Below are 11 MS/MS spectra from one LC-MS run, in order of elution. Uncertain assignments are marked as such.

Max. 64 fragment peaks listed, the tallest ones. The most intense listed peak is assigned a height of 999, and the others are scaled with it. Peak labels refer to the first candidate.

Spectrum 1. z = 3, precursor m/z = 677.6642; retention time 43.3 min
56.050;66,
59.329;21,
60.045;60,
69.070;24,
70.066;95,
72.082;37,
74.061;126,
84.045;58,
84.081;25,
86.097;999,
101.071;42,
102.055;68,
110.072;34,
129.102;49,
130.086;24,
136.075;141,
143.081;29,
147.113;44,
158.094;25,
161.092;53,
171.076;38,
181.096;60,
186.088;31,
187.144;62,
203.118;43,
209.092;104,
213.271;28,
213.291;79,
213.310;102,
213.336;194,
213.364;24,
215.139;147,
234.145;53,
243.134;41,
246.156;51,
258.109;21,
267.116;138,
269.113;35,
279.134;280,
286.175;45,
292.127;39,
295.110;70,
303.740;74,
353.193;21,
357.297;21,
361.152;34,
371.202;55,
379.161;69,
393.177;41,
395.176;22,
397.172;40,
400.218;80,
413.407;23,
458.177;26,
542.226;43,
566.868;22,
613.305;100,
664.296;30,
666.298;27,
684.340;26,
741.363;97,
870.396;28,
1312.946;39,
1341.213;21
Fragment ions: [(147.113, "y1"), (74.061, "y1(2+)"), (234.145, "y2"), (371.202, "y3"), (613.305, "y6"), (684.340, "y7"), (741.363, "y8"), (870.396, "y9"), (129.102, "y1-H2O"), (130.086, "y1-NH3"), (353.193, "y3-H2O"), (209.092, "b2-NH3"), (397.172, "b4-NH3"), (101.071, "a1"), (186.088, "internal GQ"), (187.144, "internal TL-CO"), (215.139, "internal TL"), (243.134, "internal IE"), (258.109, "internal QE"), (292.127, "internal YQ"), (393.177, "internal TYQ"), (60.045, "S immonium"), (70.066, "P immonium"), (84.045, "E-H2O immonium"), (84.081, "K-NH3 immonium"), (86.097, "L/I immonium"), (102.055, "E immonium"), (110.072, "H immonium"), (136.075, "Y immonium")]
Best match: QPSTYQETLIEGAGGQHSK, 90%
Modified residues: none
Matched intensity: 58%
Observed mass: 2029.971 Da

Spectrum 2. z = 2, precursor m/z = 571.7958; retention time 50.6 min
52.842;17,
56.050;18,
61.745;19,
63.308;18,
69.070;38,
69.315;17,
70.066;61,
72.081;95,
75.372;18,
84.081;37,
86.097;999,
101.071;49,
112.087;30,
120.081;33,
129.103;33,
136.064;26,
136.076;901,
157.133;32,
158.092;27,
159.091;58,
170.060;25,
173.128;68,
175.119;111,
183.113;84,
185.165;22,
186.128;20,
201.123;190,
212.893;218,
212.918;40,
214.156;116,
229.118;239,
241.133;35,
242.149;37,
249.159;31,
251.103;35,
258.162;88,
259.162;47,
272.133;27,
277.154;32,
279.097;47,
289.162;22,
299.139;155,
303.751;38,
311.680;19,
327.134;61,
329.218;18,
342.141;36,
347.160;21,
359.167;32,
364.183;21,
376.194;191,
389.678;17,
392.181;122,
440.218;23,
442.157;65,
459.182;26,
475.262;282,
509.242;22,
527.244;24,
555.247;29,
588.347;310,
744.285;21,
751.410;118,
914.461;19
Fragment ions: [(175.119, "y1"), (289.162, "y2"), (376.194, "y3"), (475.262, "y4"), (588.347, "y5"), (751.410, "y6"), (229.118, "b2"), (392.181, "b3"), (555.247, "b4"), (158.092, "y1-NH3"), (272.133, "y2-NH3"), (359.167, "y3-NH3"), (201.123, "a2"), (364.183, "a3"), (249.159, "internal YL-CO"), (251.103, "internal DY-CO"), (277.154, "internal YL"), (279.097, "internal DY"), (299.139, "internal YY-CO"), (327.134, "internal YY"), (440.218, "internal YYL"), (72.081, "V immonium"), (86.097, "L/I immonium"), (112.087, "R-NH3 immonium"), (136.076, "Y immonium")]
Best match: IDYYLVSNR, 99%
Modified residues: none
Matched intensity: 72%
Observed mass: 1141.577 Da

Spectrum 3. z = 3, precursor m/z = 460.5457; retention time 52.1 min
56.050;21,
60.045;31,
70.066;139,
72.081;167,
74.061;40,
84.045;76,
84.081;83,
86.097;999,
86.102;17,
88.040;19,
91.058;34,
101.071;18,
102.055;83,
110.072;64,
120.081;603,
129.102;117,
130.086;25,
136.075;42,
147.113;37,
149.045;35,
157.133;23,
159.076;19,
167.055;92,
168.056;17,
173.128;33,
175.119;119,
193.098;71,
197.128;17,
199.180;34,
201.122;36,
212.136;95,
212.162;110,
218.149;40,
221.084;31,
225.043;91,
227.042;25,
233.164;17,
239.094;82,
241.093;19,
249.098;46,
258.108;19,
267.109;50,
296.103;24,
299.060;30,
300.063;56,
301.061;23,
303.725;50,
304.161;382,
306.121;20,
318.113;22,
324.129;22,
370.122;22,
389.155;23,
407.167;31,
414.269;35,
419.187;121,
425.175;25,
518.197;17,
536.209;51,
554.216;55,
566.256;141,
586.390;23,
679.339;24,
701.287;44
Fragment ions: [(175.119, "y1"), (304.161, "y2"), (419.187, "y3"), (566.256, "y4"), (679.339, "y5"), (267.109, "b2"), (324.129, "b3"), (425.175, "b4"), (554.216, "b5"), (701.287, "b6"), (249.098, "b2-H2O"), (306.121, "b3-H2O"), (407.167, "b4-H2O"), (536.209, "b5-H2O"), (102.055, "a1"), (159.076, "internal GT"), (74.061, "T immonium"), (84.045, "E-H2O immonium"), (86.097, "L/I immonium"), (88.040, "D immonium"), (110.072, "H immonium"), (120.081, "F immonium")]
Best match: EHGTEFLFDER, 99%
Modified residues: none
Matched intensity: 61%
Taxon: Fructobacillus tropaeoli
Observed mass: 1378.615 Da

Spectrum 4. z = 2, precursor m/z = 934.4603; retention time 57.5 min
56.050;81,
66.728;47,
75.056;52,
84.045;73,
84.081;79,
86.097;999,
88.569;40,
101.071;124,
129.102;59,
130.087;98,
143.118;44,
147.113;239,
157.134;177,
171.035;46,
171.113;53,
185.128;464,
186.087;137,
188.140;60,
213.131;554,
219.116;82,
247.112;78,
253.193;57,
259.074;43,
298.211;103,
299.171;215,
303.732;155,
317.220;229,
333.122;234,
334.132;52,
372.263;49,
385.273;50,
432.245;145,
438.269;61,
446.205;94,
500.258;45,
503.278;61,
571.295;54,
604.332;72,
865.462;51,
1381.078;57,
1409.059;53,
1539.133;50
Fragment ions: [(147.113, "y1"), (317.220, "y3"), (432.245, "y4"), (503.278, "y5"), (604.332, "y6"), (185.128, "b2"), (298.211, "b3"), (129.102, "y1-H2O"), (130.087, "y1-NH3"), (157.134, "a2"), (143.118, "internal LG-CO"), (171.113, "internal LG"), (186.087, "internal GQ"), (219.116, "internal M(ox)V-CO"), (247.112, "internal M(ox)V"), (299.171, "internal LGQ"), (333.122, "internal GQM(ox)"), (446.205, "internal LGQM(ox)"), (84.045, "E-H2O immonium"), (84.081, "K-NH3 immonium"), (86.097, "L/I immonium"), (101.071, "Q immonium")]
Best match: LALGQM(ox)VSGFEDTADGIK, 90%
Modified residues: oxidation on M6
Matched intensity: 70%
Observed mass: 1866.906 Da

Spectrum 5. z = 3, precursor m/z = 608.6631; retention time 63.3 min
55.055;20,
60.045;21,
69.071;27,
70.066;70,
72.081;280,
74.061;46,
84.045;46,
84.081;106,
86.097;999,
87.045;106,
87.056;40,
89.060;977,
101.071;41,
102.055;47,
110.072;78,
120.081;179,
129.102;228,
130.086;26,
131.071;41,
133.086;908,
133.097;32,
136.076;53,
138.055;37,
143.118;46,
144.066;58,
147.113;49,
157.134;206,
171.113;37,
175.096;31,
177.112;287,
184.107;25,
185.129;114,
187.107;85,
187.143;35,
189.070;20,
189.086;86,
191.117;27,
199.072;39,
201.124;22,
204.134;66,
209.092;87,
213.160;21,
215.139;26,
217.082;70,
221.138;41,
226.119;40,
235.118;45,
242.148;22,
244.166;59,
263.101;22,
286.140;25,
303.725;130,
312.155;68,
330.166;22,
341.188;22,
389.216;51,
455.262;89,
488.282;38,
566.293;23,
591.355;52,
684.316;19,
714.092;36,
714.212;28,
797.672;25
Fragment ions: [(147.113, "y1"), (74.061, "y1(2+)"), (244.166, "y2"), (455.262, "y4"), (185.129, "b2"), (129.102, "y1-H2O"), (130.086, "y1-NH3"), (566.293, "y5-H2O"), (157.134, "a2"), (242.148, "internal LAG"), (286.140, "internal GLD"), (312.155, "internal VTE-H2O"), (330.166, "internal VTE"), (60.045, "S immonium"), (70.066, "P immonium"), (72.081, "V immonium"), (84.045, "E-H2O immonium"), (84.081, "K-NH3 immonium"), (86.097, "L/I immonium"), (87.056, "N immonium"), (102.055, "E immonium")]
Best match: ALAGLDVTELSGIEPNPK, 60%
Observed mass: 1822.967 Da

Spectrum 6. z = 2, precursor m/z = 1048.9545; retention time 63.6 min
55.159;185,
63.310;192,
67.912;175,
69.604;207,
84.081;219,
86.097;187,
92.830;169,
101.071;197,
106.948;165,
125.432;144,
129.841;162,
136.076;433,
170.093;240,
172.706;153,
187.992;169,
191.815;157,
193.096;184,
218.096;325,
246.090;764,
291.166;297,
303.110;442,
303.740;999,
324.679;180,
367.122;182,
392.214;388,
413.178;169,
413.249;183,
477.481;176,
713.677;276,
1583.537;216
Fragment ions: [(291.166, "y3"), (392.214, "y4"), (246.090, "b2"), (303.110, "b3"), (218.096, "a2"), (84.081, "K-NH3 immonium"), (86.097, "L/I immonium"), (101.071, "Q immonium"), (136.076, "Y immonium")]
Best match: NMGYQNWISGEYFDTSGK, 60%
Observed mass: 2095.894 Da

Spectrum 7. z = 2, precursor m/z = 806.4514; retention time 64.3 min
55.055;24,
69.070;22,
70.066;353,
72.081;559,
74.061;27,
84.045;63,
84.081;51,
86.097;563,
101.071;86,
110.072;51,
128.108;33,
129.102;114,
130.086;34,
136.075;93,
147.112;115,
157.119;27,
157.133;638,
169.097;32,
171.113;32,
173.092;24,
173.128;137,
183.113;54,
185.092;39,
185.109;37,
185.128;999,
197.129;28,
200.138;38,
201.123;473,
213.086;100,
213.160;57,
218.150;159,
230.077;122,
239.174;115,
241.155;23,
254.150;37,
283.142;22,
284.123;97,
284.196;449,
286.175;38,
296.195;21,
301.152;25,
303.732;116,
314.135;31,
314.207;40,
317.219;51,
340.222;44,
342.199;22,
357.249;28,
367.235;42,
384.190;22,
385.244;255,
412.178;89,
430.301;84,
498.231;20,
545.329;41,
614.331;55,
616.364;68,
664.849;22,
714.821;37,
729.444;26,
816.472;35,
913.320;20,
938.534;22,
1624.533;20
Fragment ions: [(147.112, "y1"), (218.150, "y2"), (317.219, "y3"), (430.301, "y4"), (545.329, "y5"), (616.364, "y6"), (729.444, "y7"), (614.331, "y12(2+)"), (664.849, "y13(2+)"), (185.128, "b2"), (284.196, "b3"), (385.244, "b4"), (129.102, "y1-H2O"), (130.086, "y1-NH3"), (200.138, "y2-H2O"), (201.123, "y2-NH3"), (367.235, "b4-H2O"), (157.133, "a2"), (357.249, "a4"), (171.113, "internal VA"), (185.092, "internal PD-CO"), (213.086, "internal PD"), (213.160, "internal IV"), (284.123, "internal PDA"), (296.195, "internal IVT-H2O"), (314.135, "internal TPD"), (314.207, "internal IVT"), (70.066, "P immonium"), (72.081, "V immonium"), (74.061, "T immonium"), (84.045, "Q-NH3 immonium"), (84.081, "K-NH3 immonium"), (86.097, "L/I immonium"), (101.071, "Q immonium")]
Best match: AIVTPDAQSLADLVAK, 99%
Modified residues: none
Matched intensity: 81%
Taxon: Fructobacillus tropaeoli
Observed mass: 1610.888 Da

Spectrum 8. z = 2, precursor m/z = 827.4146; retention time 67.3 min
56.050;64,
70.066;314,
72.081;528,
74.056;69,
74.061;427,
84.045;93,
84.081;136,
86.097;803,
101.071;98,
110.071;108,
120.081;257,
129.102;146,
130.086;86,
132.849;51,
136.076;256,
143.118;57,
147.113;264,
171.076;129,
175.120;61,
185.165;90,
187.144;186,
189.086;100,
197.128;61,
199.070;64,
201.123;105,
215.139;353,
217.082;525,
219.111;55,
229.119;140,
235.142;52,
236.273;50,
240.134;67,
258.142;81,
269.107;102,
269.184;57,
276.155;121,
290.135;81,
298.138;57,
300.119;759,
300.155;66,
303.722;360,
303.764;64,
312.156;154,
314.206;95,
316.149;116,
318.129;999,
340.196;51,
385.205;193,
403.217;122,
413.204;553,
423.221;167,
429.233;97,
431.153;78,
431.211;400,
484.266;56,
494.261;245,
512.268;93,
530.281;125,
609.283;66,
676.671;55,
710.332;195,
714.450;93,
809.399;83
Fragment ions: [(147.113, "y1"), (276.155, "y2"), (423.221, "y3"), (494.261, "y4"), (609.283, "y5"), (710.332, "y6"), (809.399, "y7"), (217.082, "b2"), (318.129, "b3"), (431.211, "b4"), (530.281, "b5"), (129.102, "y1-H2O"), (130.086, "y1-NH3"), (258.142, "y2-H2O"), (199.070, "b2-H2O"), (300.119, "b3-H2O"), (413.204, "b4-H2O"), (512.268, "b5-H2O"), (74.061, "a1"), (189.086, "a2"), (290.135, "a3"), (403.217, "a4"), (187.144, "internal TL-CO"), (197.128, "internal TL-H2O"), (201.123, "internal VT"), (215.139, "internal TL"), (219.111, "internal AF"), (229.119, "internal VE"), (298.138, "internal VES-H2O"), (314.206, "internal TLV"), (316.149, "internal VES"), (429.233, "internal DTLV"), (72.081, "V immonium"), (84.045, "E-H2O immonium"), (84.081, "K-NH3 immonium"), (86.097, "L/I immonium"), (120.081, "F immonium")]
Best match: TDTLVESVVTDAFEK, 99%
Modified residues: none
Matched intensity: 76%
Taxon: Fructobacillus tropaeoli
Observed mass: 1652.815 Da

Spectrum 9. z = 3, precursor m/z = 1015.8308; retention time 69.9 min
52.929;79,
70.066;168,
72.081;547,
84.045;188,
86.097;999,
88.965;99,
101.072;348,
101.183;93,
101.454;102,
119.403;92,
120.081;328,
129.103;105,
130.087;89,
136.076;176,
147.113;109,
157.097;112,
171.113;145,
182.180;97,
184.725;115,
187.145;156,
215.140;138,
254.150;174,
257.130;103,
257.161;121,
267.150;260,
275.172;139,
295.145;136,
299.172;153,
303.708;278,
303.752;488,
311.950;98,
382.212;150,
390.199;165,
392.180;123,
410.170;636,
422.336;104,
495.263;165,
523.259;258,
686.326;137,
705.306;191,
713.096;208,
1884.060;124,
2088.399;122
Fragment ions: [(147.113, "y1"), (275.172, "y2"), (390.199, "y3"), (705.306, "y6"), (295.145, "b2"), (410.170, "b3"), (523.259, "b4"), (686.326, "b5"), (129.103, "y1-H2O"), (130.087, "y1-NH3"), (257.161, "y2-H2O"), (267.150, "a2"), (495.263, "a4"), (171.113, "internal GI"), (187.145, "internal TI-CO"), (215.140, "internal TI"), (299.172, "internal QGI"), (392.180, "internal DLY"), (72.081, "V immonium"), (84.045, "E-H2O immonium"), (86.097, "L/I immonium"), (101.072, "Q immonium"), (120.081, "F immonium"), (136.076, "Y immonium")]
Best match: FFDLYQQSQGIQAVTITTAVEADEDQK, 90%
Modified residues: none
Matched intensity: 67%
Taxon: Fructobacillus tropaeoli
Observed mass: 3044.471 Da

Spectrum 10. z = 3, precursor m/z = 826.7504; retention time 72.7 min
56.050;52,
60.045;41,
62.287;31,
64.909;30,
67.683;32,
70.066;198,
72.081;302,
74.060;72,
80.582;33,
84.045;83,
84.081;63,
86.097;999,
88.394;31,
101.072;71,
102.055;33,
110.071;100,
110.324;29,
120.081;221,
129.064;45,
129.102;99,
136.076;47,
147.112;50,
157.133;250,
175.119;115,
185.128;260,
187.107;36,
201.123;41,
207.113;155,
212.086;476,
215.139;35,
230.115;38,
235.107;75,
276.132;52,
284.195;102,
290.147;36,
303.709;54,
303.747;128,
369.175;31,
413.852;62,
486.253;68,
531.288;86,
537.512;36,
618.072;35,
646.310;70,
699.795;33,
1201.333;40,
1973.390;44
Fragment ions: [(175.119, "y1"), (290.147, "y2"), (531.288, "y4"), (646.310, "y5"), (185.128, "b2"), (284.195, "b3"), (486.253, "b5"), (157.133, "a2"), (129.064, "internal AG"), (187.107, "internal VS"), (215.139, "internal LT"), (230.115, "internal QT"), (276.132, "internal FQ"), (60.045, "S immonium"), (72.081, "V immonium"), (74.060, "T immonium"), (84.045, "Q-NH3 immonium"), (86.097, "L/I immonium"), (101.072, "Q immonium"), (120.081, "F immonium")]
Best match: AIVSDLTDFQTDLAGATIDQIDR, 90%
Modified residues: none
Matched intensity: 59%
Taxon: Fructobacillus tropaeoli
Observed mass: 2477.229 Da

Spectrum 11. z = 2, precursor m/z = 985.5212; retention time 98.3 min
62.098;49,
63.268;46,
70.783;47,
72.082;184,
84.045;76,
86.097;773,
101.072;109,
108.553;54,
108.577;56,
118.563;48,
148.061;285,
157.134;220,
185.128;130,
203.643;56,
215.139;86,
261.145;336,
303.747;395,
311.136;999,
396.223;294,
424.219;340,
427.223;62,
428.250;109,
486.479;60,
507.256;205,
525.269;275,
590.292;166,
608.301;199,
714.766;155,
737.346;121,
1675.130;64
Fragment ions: [(148.061, "y1"), (261.145, "y2"), (311.136, "b3"), (424.219, "b4"), (525.269, "b5"), (507.256, "b5-H2O"), (608.301, "b6-H2O"), (737.346, "b7-H2O"), (84.045, "a1"), (396.223, "a4"), (157.134, "internal AL-CO"), (185.128, "internal AL"), (215.139, "internal IT"), (72.082, "V immonium"), (86.097, "L/I immonium"), (101.072, "Q immonium")]
Best match: (pyro)-QAQITTEITEITGGLVALE, 90%
Modified residues: cyclisation to pyroglutamate on the N-terminus
Matched intensity: 77%
Taxon: Fructobacillus tropaeoli
Observed mass: 1969.028 Da

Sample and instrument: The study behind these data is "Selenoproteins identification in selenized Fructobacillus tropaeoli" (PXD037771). This one is from Fructobacillus tropaeoli. Recorded for this sample: strain: CRL 2034; material: cell-free extract; medium: MRSf; time: 24 h growth; extract: size-exclusion chromatography selenium peak fraction, trypsin digest. The digest was prepared with trypsin. Recorded with HCD fragmentation (instrument: Q Exactive HF).